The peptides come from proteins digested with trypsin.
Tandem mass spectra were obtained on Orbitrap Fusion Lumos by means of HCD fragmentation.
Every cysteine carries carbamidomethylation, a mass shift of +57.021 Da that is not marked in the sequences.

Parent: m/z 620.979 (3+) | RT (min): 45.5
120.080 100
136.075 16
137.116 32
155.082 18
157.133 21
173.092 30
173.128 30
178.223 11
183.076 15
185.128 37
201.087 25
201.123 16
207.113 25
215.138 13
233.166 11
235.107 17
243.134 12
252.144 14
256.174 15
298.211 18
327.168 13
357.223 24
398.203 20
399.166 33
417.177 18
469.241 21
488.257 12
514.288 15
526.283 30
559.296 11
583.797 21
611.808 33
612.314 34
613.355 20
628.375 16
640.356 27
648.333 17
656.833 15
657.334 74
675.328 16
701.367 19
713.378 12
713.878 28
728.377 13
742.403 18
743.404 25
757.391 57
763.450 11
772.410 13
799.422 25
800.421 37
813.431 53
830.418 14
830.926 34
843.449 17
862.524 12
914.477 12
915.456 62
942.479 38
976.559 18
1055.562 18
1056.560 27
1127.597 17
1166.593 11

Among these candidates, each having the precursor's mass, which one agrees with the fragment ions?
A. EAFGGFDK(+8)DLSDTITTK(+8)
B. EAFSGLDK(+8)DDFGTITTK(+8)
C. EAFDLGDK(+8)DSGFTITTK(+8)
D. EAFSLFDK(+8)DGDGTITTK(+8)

Option D. Matched b and y ions per candidate: 5 for A, 7 for B, 5 for C and 14 for D.

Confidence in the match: 0.99
Fragment assignments: 120.080 (F immonium), 137.116 (y1-H2O), 173.092 (a2), 173.128 (internal-SL-CO), 183.076 (b2-H2O), 201.087 (b2), 201.123 (internal-SL), 207.113 (internal-FS-CO), 215.138 (internal-TI), 235.107 (internal-FS), 252.144 (internal-DK(+8)), 256.174 (y2), 357.223 (y3), 417.177 (b4-H2O), 526.283 (y10++), 583.797 (y11++), 628.375 (y6), 648.333 (y12-H2O++), 657.334 (y12++), 713.878 (y13++), 743.404 (y7), 757.391 (y14++), 800.421 (y8), 830.926 (y15++), 915.456 (y9), 1166.593 (y11)